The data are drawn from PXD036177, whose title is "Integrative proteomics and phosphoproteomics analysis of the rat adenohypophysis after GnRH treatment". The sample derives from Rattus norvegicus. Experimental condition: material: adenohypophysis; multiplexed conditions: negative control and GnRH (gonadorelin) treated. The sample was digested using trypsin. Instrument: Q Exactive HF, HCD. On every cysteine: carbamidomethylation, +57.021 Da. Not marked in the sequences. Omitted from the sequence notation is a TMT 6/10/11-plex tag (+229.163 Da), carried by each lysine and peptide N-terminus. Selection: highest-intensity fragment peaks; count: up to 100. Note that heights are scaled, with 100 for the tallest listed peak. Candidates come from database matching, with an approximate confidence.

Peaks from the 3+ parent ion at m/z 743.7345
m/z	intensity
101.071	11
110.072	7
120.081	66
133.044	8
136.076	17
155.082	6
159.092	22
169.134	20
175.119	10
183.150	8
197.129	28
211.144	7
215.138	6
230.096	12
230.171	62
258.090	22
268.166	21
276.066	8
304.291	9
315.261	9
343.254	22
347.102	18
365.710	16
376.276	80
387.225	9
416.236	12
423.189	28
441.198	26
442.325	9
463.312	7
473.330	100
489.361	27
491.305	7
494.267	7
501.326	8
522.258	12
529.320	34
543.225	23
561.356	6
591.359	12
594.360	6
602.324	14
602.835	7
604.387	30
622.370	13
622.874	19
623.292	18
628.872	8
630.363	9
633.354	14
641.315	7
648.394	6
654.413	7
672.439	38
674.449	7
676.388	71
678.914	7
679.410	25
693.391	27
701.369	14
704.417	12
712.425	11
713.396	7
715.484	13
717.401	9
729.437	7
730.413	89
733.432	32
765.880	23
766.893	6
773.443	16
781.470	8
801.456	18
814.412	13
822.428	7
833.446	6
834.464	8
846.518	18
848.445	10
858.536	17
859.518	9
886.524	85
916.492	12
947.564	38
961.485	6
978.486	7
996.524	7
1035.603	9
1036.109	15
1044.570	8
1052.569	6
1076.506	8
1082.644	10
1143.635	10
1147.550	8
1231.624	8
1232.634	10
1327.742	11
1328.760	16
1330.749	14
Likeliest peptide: DAIFPIPVACDAPCPK (prob. 0.99)
Chemical formula: C95[13C]8H163N21[15N]2O27S2
Calculated mass: 2228.1739 Da
Matched intensity: 45%
Cleavages seen: 13 of 15
Source protein: Thrombospondin type-1 domain-containing protein 7A (Thsd7a, F1MA97)
Protein's organism: Rattus norvegicus
Residues whose order the peaks leave open: D1-A2, P7-V8
Annotated peaks: 120.08 is imm. F; 133.04 is imm. C(cam); 230.17 is tag ion; 268.17 is internal-PVA; 347.10 is internal-ACD; 365.71 is y4++; 376.28 is y1; 416.24 is b2; 473.33 is y2; 501.33 is a3; 529.32 is b3; 543.23 is internal-PVACD; 633.35 is y3; 648.39 is a4; 676.39 is b4; 713.40 is y4-NH3; 730.41 is y4; 773.44 is b5; 801.46 is y5; 858.54 is a6; 886.52 is b6; 916.49 is y6; 1076.51 is y7; 1082.64 is b8; 1147.55 is y8